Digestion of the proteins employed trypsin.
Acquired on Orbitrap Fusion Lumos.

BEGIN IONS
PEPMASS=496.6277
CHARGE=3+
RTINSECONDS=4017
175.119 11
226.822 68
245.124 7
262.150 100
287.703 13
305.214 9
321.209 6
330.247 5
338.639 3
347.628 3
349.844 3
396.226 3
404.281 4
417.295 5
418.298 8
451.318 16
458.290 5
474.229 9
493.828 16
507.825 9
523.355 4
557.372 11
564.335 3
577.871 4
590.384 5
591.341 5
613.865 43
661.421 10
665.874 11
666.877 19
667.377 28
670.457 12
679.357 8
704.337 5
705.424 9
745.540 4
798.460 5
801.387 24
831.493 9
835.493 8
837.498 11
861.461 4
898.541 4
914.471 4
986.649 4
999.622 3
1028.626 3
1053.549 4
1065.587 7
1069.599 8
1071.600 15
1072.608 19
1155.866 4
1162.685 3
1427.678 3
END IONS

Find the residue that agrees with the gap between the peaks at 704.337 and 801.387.
The distance between the peaks is 97.050, which fits the residue mass of proline (P), 97.053.

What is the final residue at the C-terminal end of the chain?
Arginine (R)

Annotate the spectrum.
175.119 y1, 262.150 y2, 474.229 y4, 704.337 y6, 801.387 y7, 914.471 y8, 418.298 b1, 287.703 b2++, 458.290 b5++, 507.825 b6++, 613.865 b8++, 245.124 y2-NH3, 1053.549 y9-NH3, 557.372 b2-NH3, 670.457 b3-NH3, 898.541 b5-NH3, 305.214 tag ion

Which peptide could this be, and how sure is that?
[TMTpro]-IRIPMVPDSR [0.99]

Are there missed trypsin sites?
The missed-cleavage count is 1, with no cut after R2.

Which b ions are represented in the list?
b1, b2, b5, b6 and b8.